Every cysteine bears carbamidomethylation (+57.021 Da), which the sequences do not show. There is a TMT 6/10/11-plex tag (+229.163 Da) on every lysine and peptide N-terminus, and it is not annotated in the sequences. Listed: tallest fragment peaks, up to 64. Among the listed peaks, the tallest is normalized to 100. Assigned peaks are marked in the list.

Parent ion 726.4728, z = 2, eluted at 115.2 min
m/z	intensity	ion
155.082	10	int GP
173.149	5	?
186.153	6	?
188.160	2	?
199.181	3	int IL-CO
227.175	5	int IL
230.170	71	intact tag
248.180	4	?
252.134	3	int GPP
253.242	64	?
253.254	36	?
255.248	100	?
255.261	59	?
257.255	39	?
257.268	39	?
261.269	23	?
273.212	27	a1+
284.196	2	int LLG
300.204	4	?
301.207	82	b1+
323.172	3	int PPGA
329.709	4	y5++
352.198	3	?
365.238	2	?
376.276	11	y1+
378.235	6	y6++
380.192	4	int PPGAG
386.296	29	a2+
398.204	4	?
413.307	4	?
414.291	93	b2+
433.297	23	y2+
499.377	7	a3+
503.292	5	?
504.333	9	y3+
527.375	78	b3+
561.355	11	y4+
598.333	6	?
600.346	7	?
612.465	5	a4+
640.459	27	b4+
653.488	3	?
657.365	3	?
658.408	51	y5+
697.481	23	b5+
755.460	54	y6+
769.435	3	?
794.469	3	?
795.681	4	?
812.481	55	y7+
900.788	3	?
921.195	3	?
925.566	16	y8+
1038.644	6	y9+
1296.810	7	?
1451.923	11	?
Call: AILLGPPGAGK
How sure: very strong, 99%
Alternative assignments: -
Modified residues: only the fixed ones
Chemical formula: C62[13C]8H120N14[15N]2O16
Calculated monoisotopic mass: 1450.9277 Da
Mass error: +2.3 ppm
Share of listed intensity explained: 61%
Source protein: Adenylate kinase 2, mitochondrial (AK2, A0A3Q2DCP3)
Location: 20-30

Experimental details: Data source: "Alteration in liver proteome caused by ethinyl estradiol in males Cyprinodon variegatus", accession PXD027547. Sample: Cyprinodon variegatus. Peptides were generated by digestion with trypsin. Spectra were acquired on LTQ Orbitrap Elite.